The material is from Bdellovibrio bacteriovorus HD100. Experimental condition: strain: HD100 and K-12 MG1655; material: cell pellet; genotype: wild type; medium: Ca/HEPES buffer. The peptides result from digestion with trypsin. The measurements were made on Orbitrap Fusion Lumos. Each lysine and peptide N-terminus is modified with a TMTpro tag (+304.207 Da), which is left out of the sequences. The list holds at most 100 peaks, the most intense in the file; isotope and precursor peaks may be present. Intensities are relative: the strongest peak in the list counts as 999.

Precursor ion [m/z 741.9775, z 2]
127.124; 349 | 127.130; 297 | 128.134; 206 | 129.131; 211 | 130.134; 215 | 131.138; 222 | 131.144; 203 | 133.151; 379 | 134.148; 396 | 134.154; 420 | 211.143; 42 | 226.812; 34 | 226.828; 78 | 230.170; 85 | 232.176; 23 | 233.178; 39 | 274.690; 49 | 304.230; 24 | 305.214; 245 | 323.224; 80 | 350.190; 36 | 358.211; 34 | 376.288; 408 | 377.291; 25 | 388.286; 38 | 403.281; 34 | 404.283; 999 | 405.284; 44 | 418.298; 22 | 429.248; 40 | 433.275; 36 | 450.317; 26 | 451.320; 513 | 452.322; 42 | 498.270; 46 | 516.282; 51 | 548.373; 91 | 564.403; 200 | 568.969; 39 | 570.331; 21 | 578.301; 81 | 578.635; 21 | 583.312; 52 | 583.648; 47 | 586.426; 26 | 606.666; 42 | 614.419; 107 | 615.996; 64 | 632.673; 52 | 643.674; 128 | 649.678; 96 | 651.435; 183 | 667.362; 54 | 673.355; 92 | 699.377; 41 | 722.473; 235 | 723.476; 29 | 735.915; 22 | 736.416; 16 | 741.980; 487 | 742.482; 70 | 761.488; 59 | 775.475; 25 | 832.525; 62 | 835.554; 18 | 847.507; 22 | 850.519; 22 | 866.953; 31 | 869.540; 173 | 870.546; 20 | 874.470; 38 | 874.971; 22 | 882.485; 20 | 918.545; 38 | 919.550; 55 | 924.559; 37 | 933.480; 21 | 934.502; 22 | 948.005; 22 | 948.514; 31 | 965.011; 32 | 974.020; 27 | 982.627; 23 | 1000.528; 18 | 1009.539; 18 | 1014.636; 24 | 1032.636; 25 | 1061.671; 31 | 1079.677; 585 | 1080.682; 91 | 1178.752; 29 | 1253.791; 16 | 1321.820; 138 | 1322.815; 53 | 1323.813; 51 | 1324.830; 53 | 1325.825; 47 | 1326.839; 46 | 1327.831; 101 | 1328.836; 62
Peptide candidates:
* VPIFASIK (0.99)
Explained intensity: 75% | Cleavages seen: 7 of 7 | Neutral mass: 1481.940 Da
Ion assignments:
m/z 451.320: y1
m/z 564.403: y2
m/z 651.435: y3
m/z 722.473: y4
m/z 869.540: y5
m/z 982.627: y6
m/z 1079.677: y7
m/z 404.283: b1
m/z 614.419: b3
m/z 761.488: b4
m/z 832.525: b5
m/z 919.550: b6
m/z 1032.636: b7
m/z 1061.671: y7-H2O
m/z 1014.636: b7-H2O
m/z 376.288: a1
m/z 586.426: a3
m/z 741.980: p^2+
m/z 211.143: internal PI
m/z 358.211: internal PIF
m/z 429.248: internal PIFA
m/z 516.282: internal PIFAS
m/z 305.214: whole tag
m/z 127.124: reporter
m/z 127.130: reporter
m/z 128.134: reporter
m/z 129.131: reporter
m/z 130.134: reporter
m/z 131.138: reporter
m/z 131.144: reporter
m/z 133.151: reporter
m/z 134.148: reporter
m/z 134.154: reporter
m/z 377.291: a1 iso1
m/z 405.284: b1 iso1
m/z 452.322: y1 iso1
m/z 723.476: y4 iso1
m/z 742.482: p^2+ iso1
m/z 870.546: y5 iso1
m/z 1080.682: y7 iso1